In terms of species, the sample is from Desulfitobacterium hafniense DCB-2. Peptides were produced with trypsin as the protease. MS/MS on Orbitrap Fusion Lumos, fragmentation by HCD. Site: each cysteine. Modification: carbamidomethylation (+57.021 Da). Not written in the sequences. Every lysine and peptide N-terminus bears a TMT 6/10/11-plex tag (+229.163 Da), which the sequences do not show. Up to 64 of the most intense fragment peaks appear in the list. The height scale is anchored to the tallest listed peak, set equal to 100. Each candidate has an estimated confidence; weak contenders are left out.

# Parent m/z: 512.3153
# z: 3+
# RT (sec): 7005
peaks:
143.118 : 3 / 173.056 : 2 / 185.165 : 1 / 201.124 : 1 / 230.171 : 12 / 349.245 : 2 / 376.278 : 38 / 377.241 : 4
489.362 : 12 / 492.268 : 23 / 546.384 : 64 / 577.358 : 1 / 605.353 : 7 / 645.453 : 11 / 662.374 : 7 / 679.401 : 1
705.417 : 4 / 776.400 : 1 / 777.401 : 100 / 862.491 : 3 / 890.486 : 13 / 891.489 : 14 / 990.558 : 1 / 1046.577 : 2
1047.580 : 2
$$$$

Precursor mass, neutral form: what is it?
Neutral mass = 3 × (m/z − 1.00728) = 1533.924 Da.

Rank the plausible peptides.
FDIGDIVGIK
Probability: 0.99

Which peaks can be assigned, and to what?
b5 777.40
y3 546.38
y1 376.28
b2 492.27
b6 M+1 891.49
b6 890.49
y2 489.36
intact tag 230.17
y4 645.45
b4 662.37
b3 605.35
b1 377.24
a6 862.49
a1 349.25
internal-GD 173.06
b8 1046.58
a3 577.36

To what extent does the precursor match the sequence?
The expected m/z is 512.3130, making the error +4.5 ppm.

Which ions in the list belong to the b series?
b1, b2, b3, b4, b5, b6 and b8.

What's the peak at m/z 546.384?
Ion y3 is the peak at m/z 546.384: the last 3 residues (GIK), charge 1+.